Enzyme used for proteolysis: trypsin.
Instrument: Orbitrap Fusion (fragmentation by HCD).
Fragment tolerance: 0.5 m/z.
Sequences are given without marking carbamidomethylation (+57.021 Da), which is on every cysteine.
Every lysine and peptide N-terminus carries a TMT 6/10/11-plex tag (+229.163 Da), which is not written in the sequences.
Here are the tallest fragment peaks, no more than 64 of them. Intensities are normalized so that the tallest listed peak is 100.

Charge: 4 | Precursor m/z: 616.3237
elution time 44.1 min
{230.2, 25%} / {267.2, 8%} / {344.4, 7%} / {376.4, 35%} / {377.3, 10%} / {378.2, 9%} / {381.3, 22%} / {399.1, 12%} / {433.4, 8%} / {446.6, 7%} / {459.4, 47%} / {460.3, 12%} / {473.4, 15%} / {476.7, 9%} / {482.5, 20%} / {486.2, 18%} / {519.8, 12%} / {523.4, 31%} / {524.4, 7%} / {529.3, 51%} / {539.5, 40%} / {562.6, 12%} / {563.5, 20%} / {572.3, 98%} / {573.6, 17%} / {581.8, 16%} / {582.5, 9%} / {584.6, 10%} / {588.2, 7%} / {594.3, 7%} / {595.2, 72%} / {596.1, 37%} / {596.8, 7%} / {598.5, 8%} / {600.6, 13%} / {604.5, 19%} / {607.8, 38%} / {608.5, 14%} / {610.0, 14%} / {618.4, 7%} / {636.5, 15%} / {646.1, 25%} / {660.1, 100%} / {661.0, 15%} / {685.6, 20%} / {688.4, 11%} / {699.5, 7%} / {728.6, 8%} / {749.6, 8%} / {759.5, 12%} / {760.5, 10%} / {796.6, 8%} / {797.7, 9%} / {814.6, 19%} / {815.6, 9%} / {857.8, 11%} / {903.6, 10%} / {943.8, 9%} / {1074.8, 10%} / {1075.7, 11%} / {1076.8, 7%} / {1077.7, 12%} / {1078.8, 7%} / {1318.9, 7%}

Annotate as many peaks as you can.
376.4 is y1; 523.4 is y2; 636.5 is y3; 749.6 is y4; 381.3 is b4²⁺; 482.5 is b6²⁺; 1077.7 is b7; 539.5 is b7²⁺; 1318.9 is b9; 660.1 is b9²⁺; 728.6 is b10²⁺; 486.2 is b10³⁺; 529.3 is b11³⁺; 857.8 is b12²⁺; 572.3 is b12³⁺; 610.0 is b13³⁺; 377.3 is y1 M+1; 524.4 is y2 M+1; 1078.8 is b7 M+1

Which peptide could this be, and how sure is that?
RPYDSDNLQHEELLM[Oxidation]K
Match probability: 99%

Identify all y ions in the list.
y1, y2, y3 and y4.

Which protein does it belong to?
ELMO domain-containing protein 2 (ELMOD2, Q8IZ81), residues 118 to 133.

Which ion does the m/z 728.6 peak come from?
Peak at m/z 728.6, assigned b10²⁺: the first 10 residues (RPYDSDNLQH), charge 2+.

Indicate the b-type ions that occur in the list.
b4, b6, b7, b9, b10, b11, b12 and b13.